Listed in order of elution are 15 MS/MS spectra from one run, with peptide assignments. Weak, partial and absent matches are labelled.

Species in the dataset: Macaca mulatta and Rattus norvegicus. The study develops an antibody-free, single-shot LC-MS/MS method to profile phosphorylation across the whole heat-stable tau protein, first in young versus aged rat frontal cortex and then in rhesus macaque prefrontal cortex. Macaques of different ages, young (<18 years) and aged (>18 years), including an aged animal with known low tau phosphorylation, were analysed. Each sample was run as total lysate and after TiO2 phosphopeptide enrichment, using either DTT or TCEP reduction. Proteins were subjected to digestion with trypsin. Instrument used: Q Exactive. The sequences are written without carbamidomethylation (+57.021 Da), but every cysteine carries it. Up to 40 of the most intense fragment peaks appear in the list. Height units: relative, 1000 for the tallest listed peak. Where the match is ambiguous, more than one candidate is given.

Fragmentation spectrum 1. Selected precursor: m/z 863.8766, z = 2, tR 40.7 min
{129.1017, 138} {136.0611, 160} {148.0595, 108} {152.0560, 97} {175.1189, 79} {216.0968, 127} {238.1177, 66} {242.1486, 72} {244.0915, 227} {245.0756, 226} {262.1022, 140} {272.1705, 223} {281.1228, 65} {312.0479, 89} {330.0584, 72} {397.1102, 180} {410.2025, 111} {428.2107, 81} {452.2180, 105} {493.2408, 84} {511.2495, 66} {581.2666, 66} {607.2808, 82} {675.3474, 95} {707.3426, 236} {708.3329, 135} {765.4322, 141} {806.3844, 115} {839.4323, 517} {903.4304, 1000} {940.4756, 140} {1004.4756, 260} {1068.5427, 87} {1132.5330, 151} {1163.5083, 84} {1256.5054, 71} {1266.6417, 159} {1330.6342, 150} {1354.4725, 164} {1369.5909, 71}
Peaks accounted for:
m/z 175.12: y1
m/z 216.10: b2
m/z 397.11: b3
m/z 428.21: int PTGAT
m/z 452.22: y9²⁺
m/z 581.27: y5
m/z 707.34: y15-H3PO4²⁺
m/z 806.38: y8
m/z 839.43: y9-CH4SO
m/z 903.43: y9
m/z 940.48: y10-CH4SO
m/z 1004.48: y10
m/z 1068.54: y12-CH4SO
m/z 1132.53: y12
m/z 1266.64: y14-CH4SO
m/z 1330.63: y14
Match: NTT(+79.97)PTGATPPAGM(+15.99)ASTR (0.98)

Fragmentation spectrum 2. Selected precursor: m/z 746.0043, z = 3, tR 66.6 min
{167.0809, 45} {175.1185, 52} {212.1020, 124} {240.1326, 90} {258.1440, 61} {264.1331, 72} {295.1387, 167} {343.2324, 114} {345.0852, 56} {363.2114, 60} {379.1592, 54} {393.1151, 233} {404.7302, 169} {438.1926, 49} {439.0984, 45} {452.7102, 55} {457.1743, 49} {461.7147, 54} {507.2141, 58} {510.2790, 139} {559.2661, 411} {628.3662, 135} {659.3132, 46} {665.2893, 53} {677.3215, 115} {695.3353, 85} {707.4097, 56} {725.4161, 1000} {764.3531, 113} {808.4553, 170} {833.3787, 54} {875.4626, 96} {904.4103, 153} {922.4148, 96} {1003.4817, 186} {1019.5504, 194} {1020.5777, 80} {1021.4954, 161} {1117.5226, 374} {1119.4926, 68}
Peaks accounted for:
m/z 212.10: int PN
m/z 240.13: b2-H2O
m/z 258.14: b2
m/z 343.23: y3
m/z 363.21: y7²⁺
m/z 393.12: int PNT(+79.97)
m/z 404.73: y8-H3PO4²⁺
m/z 461.71: b9-H3PO4²⁺
m/z 510.28: y10-H3PO4²⁺
m/z 559.27: y10²⁺
m/z 628.37: y6
m/z 707.41: y7-H2O
m/z 725.42: y7
m/z 764.35: b7-H3PO4
m/z 808.46: y8-H3PO4
m/z 922.41: b9-H3PO4
m/z 1019.55: y10-H3PO4
m/z 1021.50: b10-H3PO4
m/z 1117.52: y10
Match: EKS(+79.97)PPDQSAVPNT(+79.97)PPSTPVK (0.70) or EKSPPDQS(+79.97)AVPNT(+79.97)PPSTPVK (0.20)

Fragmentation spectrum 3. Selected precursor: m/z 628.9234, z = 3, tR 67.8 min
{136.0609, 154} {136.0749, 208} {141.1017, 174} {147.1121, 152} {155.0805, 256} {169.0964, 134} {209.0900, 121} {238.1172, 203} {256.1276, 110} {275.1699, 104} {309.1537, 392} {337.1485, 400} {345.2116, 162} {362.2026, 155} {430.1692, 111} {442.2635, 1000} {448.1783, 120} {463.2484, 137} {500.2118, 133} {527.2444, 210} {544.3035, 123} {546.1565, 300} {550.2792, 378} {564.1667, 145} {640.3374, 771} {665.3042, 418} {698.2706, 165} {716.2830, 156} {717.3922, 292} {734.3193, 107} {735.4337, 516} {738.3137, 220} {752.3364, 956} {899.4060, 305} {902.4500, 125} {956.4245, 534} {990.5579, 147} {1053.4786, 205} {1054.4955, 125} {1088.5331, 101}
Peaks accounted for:
m/z 136.07: imm Y
m/z 147.11: y1
m/z 275.17: y3
m/z 362.20: y4
m/z 463.25: y5
m/z 527.24: y11²⁺
m/z 550.28: y6
m/z 564.17: b5-H2O
m/z 665.30: y7
m/z 752.34: y8
m/z 899.41: y9
m/z 956.42: y10
m/z 1053.48: y11
Match: ESS(+79.97)PTYSPGFSDSTSGAK (0.70) or ES(+79.97)SPTYSPGFSDSTSGAK (0.15) or ESSPTYS(+79.97)PGFSDSTSGAK (0.05)

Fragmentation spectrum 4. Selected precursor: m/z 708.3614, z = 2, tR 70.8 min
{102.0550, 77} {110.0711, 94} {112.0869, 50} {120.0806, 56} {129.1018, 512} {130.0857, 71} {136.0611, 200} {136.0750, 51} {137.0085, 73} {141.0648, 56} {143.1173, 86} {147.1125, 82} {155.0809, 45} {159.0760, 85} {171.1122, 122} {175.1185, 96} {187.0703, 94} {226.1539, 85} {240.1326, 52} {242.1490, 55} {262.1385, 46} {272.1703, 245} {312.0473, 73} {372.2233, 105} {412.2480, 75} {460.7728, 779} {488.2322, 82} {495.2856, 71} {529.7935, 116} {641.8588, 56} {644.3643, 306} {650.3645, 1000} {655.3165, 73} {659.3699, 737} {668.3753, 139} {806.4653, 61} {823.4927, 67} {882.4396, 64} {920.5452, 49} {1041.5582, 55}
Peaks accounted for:
m/z 112.09: imm R-NH3
m/z 143.12: a2
m/z 171.11: b2
m/z 175.12: y1
m/z 242.15: b3
m/z 272.17: y2
m/z 412.25: y8²⁺
m/z 460.77: y9²⁺
m/z 495.29: y10-H3PO4²⁺
m/z 659.37: parent-H3PO4²⁺
m/z 806.47: y8-NH3
m/z 823.49: y8
m/z 920.55: y9
Match: GLASS(+79.97)PPGGALRPR (0.95)

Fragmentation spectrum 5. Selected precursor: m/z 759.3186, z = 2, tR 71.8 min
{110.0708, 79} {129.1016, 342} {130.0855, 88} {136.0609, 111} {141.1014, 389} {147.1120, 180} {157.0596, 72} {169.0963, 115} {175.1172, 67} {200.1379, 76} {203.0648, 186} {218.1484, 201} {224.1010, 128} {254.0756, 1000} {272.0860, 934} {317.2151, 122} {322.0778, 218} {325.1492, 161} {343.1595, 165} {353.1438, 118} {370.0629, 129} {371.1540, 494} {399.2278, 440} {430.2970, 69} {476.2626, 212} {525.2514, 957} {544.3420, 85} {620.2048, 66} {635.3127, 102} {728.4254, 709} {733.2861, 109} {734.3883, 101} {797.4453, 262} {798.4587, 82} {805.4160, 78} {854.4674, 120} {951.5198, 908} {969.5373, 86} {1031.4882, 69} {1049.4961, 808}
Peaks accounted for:
m/z 129.10: y1-H2O
m/z 130.09: y1-NH3
m/z 147.11: y1
m/z 200.14: y2-H2O
m/z 203.06: b2
m/z 218.15: y2
m/z 272.09: b3-H3PO4
m/z 317.22: y3
m/z 322.08: int PGS(+79.97)
m/z 370.06: b3
m/z 371.15: b4-H3PO4
m/z 399.23: y8-H3PO4²⁺
m/z 430.30: y4
m/z 476.26: y10-H3PO4²⁺
m/z 525.25: y10²⁺
m/z 544.34: y5
m/z 620.20: int PGS(+79.97)PSN
m/z 728.43: y7
m/z 797.45: y8-H3PO4
m/z 854.47: y9-H3PO4
m/z 951.52: y10-H3PO4
m/z 1031.49: y10-H2O
m/z 1049.50: y10
Match: DSS(+79.97)VPGS(+79.97)PSNIVAK (0.95) or DS(+79.97)SVPGS(+79.97)PSNIVAK (0.05)

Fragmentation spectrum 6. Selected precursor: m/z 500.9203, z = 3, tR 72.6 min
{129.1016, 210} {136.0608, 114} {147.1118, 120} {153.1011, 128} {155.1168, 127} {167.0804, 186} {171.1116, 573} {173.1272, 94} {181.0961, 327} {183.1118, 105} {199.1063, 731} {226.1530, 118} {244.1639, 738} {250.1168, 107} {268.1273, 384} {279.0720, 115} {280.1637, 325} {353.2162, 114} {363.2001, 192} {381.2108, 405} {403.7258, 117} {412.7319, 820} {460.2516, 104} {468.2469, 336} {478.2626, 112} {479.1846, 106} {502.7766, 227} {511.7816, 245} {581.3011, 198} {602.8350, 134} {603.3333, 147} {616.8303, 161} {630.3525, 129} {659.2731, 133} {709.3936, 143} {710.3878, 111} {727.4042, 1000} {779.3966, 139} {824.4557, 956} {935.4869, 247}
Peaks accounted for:
m/z 129.10: y1-H2O
m/z 147.11: y1
m/z 171.11: a2
m/z 181.10: b2-H2O
m/z 199.11: b2
m/z 226.15: y2-H2O
m/z 244.16: y2
m/z 268.13: b3-H3PO4
m/z 381.21: b4-H3PO4
m/z 403.73: y7-H2O²⁺
m/z 412.73: y7²⁺
m/z 478.26: b5-H3PO4
m/z 479.18: b4
m/z 502.78: y9-H2O²⁺
m/z 511.78: y9²⁺
m/z 581.30: int PPTRE
m/z 602.84: y11-H3PO4²⁺
m/z 603.33: y11-H3PO4²⁺ iso1
m/z 630.35: y5
m/z 659.27: b6-H2O
m/z 709.39: y6-H2O
m/z 727.40: y6
m/z 824.46: y7
Match: TPS(+79.97)LPTPPTREPK (0.75) or T(+79.97)PSLPTPPTREPK (0.20)

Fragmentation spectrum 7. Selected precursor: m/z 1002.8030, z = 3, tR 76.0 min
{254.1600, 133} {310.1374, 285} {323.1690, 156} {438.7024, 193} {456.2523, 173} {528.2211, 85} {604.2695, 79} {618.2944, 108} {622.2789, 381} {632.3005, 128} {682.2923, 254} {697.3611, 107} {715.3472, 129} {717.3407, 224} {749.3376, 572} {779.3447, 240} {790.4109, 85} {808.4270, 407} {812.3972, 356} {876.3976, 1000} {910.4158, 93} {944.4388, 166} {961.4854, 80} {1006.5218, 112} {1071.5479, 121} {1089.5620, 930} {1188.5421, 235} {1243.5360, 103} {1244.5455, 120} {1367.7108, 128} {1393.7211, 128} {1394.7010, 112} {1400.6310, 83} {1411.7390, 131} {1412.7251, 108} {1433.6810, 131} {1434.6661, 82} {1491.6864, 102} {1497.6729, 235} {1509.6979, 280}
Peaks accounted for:
m/z 254.16: b2
m/z 310.14: int PPD
m/z 323.17: int PPQ
m/z 438.70: y8²⁺
m/z 456.25: b4
m/z 528.22: y4
m/z 618.29: y6-CH4SO
m/z 622.28: int PPDPSQ
m/z 632.30: int PPQPPD
m/z 682.29: y6
m/z 715.35: y7-CH4SO
m/z 717.34: y14-CH4SO²⁺
m/z 749.34: y14²⁺
m/z 779.34: y7
m/z 790.41: b8-H2O
m/z 808.43: b8
m/z 812.40: y8-CH4SO
m/z 876.40: y8
m/z 910.42: y17²⁺
m/z 1006.52: b10
m/z 1089.56: b11-H3PO4
m/z 1188.54: y11
m/z 1400.63: y13
m/z 1411.74: b14-H3PO4
m/z 1491.69: b14-H2O
m/z 1497.67: y14
m/z 1509.70: b14
Match: RPTTPGPTPTT(+79.97)PPQPPDPSQPPPGPM(+15.99)QH (0.90)

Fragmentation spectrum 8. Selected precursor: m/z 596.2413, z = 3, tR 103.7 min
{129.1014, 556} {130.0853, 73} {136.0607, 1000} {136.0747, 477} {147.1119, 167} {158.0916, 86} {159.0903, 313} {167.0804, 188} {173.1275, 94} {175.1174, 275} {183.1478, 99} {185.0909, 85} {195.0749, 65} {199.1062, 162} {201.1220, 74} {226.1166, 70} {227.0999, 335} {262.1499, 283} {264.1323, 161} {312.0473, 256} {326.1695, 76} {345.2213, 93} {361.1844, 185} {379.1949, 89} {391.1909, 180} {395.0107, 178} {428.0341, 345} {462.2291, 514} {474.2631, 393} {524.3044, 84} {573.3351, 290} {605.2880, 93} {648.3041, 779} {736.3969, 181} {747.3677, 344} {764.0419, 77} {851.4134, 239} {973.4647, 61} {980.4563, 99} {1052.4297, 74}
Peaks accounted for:
m/z 158.09: y1-NH3
m/z 159.09: imm W
m/z 175.12: y1
m/z 262.15: y2
m/z 326.17: int PEV
m/z 391.19: y3
m/z 462.23: y4
m/z 648.30: y5
m/z 747.37: y6
m/z 973.46: y8
Match: STS(+79.97)PPPS(+79.97)PEVWAESR (0.55) or S(+79.97)TSPPPS(+79.97)PEVWAESR (0.15) or ST(+79.97)SPPPS(+79.97)PEVWAESR (0.10) or S(+79.97)TS(+79.97)PPPSPEVWAESR (0.10)
Probable second peptide in the scan: NKDQGTYEDYVEGLR, charge 3, m/z 596.28; its peaks: y3 345.22, y4 474.26, y6 736.40, y7 851.41, y8 980.46

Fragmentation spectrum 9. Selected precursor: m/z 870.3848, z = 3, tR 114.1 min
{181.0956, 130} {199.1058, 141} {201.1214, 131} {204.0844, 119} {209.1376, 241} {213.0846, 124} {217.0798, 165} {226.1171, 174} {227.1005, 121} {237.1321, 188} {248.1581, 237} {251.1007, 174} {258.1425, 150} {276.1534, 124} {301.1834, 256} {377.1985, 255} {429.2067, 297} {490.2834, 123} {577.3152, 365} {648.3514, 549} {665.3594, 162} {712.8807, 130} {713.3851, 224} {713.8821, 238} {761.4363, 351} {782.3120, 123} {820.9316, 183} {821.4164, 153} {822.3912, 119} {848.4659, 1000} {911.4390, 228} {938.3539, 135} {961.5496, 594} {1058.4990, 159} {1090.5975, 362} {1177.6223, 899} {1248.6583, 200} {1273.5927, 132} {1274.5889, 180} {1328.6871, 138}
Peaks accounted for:
m/z 181.10: int PT-H2O
m/z 199.11: int PT
m/z 201.12: int LS
m/z 217.08: int SE
m/z 237.13: y4-NH3²⁺
m/z 258.14: y2-H2O
m/z 276.15: y2
m/z 377.20: y3
m/z 429.21: b5-H3PO4
m/z 490.28: y4
m/z 577.32: y5
m/z 648.35: y6
m/z 761.44: y7
m/z 848.47: y8
m/z 938.35: b10-H3PO4
m/z 961.55: y9
m/z 1090.60: y10
m/z 1177.62: y11
m/z 1248.66: y12
Match: SSKGS(+79.97)PTGSS(+79.97)PNNASELSLASLTEK (0.55) or SSKGS(+79.97)PTGS(+79.97)SPNNASELSLASLTEK (0.15) or SS(+79.97)KGSPTGSS(+79.97)PNNASELSLASLTEK (0.10) or S(+79.97)SKGSPTGSS(+79.97)PNNASELSLASLTEK (0.05)

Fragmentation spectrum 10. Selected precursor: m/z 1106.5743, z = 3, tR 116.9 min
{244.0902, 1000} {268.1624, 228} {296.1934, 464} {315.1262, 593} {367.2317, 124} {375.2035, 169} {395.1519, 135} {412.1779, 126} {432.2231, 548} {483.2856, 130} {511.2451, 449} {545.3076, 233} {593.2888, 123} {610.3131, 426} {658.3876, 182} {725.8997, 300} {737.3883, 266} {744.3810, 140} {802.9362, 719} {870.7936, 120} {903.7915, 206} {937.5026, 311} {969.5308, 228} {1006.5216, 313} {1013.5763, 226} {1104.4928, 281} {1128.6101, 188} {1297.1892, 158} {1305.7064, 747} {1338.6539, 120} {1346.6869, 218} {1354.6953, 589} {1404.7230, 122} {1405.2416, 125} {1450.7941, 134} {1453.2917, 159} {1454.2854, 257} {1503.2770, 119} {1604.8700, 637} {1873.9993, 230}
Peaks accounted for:
m/z 244.09: b2
m/z 268.16: int APV
m/z 296.19: int PVV
m/z 315.13: b3
m/z 367.23: int APVV
m/z 375.20: y3
m/z 395.15: b4-NH3
m/z 412.18: b4
m/z 432.22: y4
m/z 483.29: int PGSLK
m/z 511.25: b5
m/z 545.31: y5
m/z 593.29: b6-NH3
m/z 610.31: b6
m/z 658.39: y6
m/z 725.90: y14²⁺
m/z 802.94: y16²⁺
m/z 937.50: y19²⁺
m/z 1013.58: y10
m/z 1346.69: b14-H3PO4
m/z 1450.79: y14
m/z 1453.29: y30-H3PO4²⁺
m/z 1604.87: y16
m/z 1874.00: y19
Match: DQAPVVPGSLKGQS(+79.97)PTAPGPPKDQGAVLLGPMK (0.75) or DQAPVVPGS(+79.97)LKGQSPTAPGPPKDQGAVLLGPMK (0.15)

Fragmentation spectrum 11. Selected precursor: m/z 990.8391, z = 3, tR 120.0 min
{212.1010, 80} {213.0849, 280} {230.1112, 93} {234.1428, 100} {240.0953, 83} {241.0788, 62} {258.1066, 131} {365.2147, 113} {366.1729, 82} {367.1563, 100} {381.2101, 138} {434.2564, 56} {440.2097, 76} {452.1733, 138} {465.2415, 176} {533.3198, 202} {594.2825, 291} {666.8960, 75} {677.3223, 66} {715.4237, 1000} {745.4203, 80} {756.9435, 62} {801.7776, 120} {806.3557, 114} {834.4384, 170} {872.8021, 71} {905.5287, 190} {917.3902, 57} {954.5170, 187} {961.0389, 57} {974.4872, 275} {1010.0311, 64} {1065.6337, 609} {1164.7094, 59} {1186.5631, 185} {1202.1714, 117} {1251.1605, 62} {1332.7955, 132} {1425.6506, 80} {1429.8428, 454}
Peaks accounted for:
m/z 212.10: int PN
m/z 213.08: int PD
m/z 230.11: a2
m/z 234.14: y2
m/z 240.10: b2-H2O
m/z 241.08: b2-NH3
m/z 258.11: b2
m/z 365.21: int PPAV
m/z 366.17: int PGPN
m/z 367.16: int PDPG
m/z 434.26: y4
m/z 440.21: int PNVE
m/z 452.17: b4-H2O
m/z 465.24: int PGPNV
m/z 533.32: y10²⁺
m/z 594.28: int PGPNVE
m/z 666.90: y13²⁺
m/z 715.42: y7
m/z 756.94: y15-H3PO4²⁺
m/z 905.53: y18-H3PO4²⁺
m/z 917.39: b9-NH3
m/z 954.52: y18²⁺
m/z 1010.03: y19-H2O²⁺
m/z 1065.63: y10
m/z 1164.71: y11
m/z 1202.17: y24-H3PO4²⁺
m/z 1251.16: y24²⁺
m/z 1332.80: y13
m/z 1429.84: y14
Match: QEPDPGPNVEPSIT(+79.97)PPAVPPRAPISLSK (0.85) or QEPDPGPNVEPS(+79.97)ITPPAVPPRAPISLSK (0.05)

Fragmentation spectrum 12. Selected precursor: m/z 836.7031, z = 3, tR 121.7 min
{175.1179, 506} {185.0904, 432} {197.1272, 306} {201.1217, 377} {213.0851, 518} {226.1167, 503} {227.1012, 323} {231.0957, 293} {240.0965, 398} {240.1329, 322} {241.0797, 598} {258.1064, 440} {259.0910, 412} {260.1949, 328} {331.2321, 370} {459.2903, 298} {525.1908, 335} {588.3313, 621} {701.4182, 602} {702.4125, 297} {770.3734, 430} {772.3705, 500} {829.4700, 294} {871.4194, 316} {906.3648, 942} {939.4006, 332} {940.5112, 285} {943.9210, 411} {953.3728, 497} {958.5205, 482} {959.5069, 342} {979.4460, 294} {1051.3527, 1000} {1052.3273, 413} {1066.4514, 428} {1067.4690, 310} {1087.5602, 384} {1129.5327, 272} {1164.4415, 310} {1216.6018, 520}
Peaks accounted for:
m/z 197.13: b2
m/z 231.10: int EE-CO
m/z 240.10: int QE-H2O
m/z 241.08: int EE-H2O
m/z 258.11: int QE
m/z 259.09: int EE
m/z 260.19: y2
m/z 331.23: y3
m/z 459.29: y4
m/z 588.33: y5
m/z 701.42: y6
m/z 829.47: y7
m/z 940.51: y8-H2O
m/z 943.92: y16-NH3²⁺
m/z 953.37: b10-H3PO4
m/z 958.52: y8
m/z 1051.35: b10
m/z 1066.45: b11-H3PO4
m/z 1087.56: y9
m/z 1164.44: b11
m/z 1216.60: y10
Match: VPS(+79.97)PGSSEDDLQEEEQLEQAIK (0.65) or VPSPGSS(+79.97)EDDLQEEEQLEQAIK (0.20) or VPSPGS(+79.97)SEDDLQEEEQLEQAIK (0.15)

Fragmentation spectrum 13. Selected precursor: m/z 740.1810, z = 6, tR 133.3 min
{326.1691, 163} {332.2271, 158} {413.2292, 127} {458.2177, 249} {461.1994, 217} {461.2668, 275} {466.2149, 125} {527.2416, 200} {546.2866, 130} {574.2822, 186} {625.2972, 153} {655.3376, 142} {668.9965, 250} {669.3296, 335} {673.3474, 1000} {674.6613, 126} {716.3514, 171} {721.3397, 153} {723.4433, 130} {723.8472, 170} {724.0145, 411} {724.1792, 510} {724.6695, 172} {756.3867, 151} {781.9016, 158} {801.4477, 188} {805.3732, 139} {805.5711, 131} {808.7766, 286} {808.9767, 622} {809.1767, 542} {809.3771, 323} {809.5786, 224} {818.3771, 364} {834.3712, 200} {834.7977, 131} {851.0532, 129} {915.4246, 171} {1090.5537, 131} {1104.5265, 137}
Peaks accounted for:
m/z 326.17: int PDL
m/z 332.23: y3
m/z 461.27: y4
m/z 527.24: int PDEGK
m/z 655.34: y6-H2O
m/z 673.35: y6
m/z 723.44: b7
m/z 723.85: parent-H3PO4⁶⁺
m/z 724.01: parent-H3PO4⁶⁺ iso1
m/z 724.18: parent-H3PO4⁶⁺ iso2
m/z 801.45: y7
Match: VAKPDLVHQEAVDKEESYESSGEHESLTMES(+79.97)LKPDEGKK (0.15) or VAKPDLVHQEAVDKEESYES(+79.97)SGEHESLTMESLKPDEGKK (0.10) or VAKPDLVHQEAVDKEES(+79.97)YESSGEHESLTMESLKPDEGKK (0.10) or VAKPDLVHQEAVDKEESYESS(+79.97)GEHESLTMESLKPDEGKK (0.10)

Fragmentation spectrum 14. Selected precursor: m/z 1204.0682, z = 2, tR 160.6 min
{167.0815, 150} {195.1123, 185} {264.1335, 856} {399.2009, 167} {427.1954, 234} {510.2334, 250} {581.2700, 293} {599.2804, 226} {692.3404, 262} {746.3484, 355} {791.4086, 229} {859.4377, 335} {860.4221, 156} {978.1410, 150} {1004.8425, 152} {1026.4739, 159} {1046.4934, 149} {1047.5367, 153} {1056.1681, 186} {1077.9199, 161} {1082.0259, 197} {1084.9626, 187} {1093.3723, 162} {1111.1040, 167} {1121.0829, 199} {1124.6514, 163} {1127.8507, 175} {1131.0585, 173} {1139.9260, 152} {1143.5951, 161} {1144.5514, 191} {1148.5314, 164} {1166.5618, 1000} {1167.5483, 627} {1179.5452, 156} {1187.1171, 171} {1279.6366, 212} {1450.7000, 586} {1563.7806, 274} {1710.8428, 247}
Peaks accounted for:
m/z 167.08: b2-H3PO4
m/z 195.11: int PP
m/z 264.13: b3-H3PO4
m/z 427.20: b4-H3PO4
m/z 599.28: b6-H3PO4
m/z 692.34: y6
m/z 746.35: b7-H3PO4
m/z 791.41: y7
m/z 859.44: b8-H3PO4
m/z 1148.53: y10-H2O
m/z 1166.56: y10
m/z 1279.64: y11
m/z 1450.70: y13
m/z 1563.78: y14
m/z 1710.84: y15
Match: S(+79.97)PPYTAFLGNLPYDVTEDSIK (0.90)

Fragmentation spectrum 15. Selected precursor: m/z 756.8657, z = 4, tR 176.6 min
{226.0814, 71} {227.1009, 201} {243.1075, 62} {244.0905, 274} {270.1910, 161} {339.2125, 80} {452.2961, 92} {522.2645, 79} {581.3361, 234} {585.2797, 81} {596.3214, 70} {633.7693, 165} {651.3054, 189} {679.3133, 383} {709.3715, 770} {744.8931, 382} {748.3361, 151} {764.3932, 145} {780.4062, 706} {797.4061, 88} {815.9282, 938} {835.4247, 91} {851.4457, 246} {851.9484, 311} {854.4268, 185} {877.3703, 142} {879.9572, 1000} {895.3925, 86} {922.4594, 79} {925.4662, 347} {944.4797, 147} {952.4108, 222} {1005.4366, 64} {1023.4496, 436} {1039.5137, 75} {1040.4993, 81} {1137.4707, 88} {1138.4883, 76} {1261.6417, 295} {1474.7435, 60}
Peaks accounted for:
m/z 226.08: int NE-H2O
m/z 227.10: int PE
m/z 243.11: int GAN
m/z 244.09: int NE
m/z 270.19: b2
m/z 339.21: b3-H3PO4
m/z 452.30: b4-H3PO4
m/z 581.34: b5-H3PO4
m/z 596.32: y10²⁺
m/z 633.77: b11²⁺
m/z 679.31: b5
m/z 709.37: y12²⁺
m/z 744.89: y13²⁺
m/z 748.34: b6-H2O
m/z 780.41: y14²⁺
m/z 797.41: b7-H3PO4
m/z 815.93: y15²⁺
m/z 851.45: y16²⁺
m/z 851.95: y16²⁺ iso1
m/z 854.43: b8-H3PO4
m/z 877.37: b7-H2O
m/z 879.96: y17²⁺
m/z 895.39: b7
m/z 925.47: b9-H3PO4
m/z 944.48: y18²⁺
m/z 952.41: b8
m/z 1005.44: b9-H2O
m/z 1023.45: b9
m/z 1039.51: b10-H3PO4
Match: RLS(+79.97)LESEGANEGAAAAPELSALEEAFRR (0.99)